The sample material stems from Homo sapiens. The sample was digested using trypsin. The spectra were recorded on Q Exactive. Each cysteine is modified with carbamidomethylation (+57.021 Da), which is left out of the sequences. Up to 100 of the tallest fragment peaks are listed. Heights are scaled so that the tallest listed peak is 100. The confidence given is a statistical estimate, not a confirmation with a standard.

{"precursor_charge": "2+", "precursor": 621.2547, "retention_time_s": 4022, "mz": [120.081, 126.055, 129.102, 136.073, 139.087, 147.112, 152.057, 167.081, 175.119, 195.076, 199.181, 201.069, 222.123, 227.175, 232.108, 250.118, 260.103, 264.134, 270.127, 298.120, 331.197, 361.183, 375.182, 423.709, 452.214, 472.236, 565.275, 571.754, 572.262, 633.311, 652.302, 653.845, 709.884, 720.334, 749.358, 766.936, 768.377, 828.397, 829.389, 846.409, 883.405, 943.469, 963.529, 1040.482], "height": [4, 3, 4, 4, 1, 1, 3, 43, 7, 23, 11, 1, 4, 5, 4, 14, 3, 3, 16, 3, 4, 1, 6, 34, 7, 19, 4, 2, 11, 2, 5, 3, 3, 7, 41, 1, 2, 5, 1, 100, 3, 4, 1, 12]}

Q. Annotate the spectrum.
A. 120.081 = immonium F, 175.119 = y1, 201.069 = b2-H3PO4, 298.120 = b3-H3PO4, 361.183 = y3, 375.182 = y7^2+, 423.709 = y8^2+, 472.236 = y9^2+, 565.275 = y5, 572.262 = prec-H3PO4^2+, 652.302 = y6, 749.358 = y7, 828.397 = y8-H2O, 829.389 = y8-NH3, 846.409 = y8, 943.469 = y9

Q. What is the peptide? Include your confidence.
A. MS[+79.9663]PPPSGFGER
Assignment confidence: firm, 99%
Also possible: none

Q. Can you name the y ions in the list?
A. y1, y3, y5, y6, y7, y8 and y9.

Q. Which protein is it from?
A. Isoform 2 of Ribonucleoprotein PTB-binding 1 (RAVER1, Q8IY67-2), residues 616 to 626.

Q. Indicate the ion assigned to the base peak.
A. At m/z 846.409 the ion is y8, which denotes the last 8 residues (PPSGFGER), charge 1+.

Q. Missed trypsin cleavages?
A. The peptide contains none.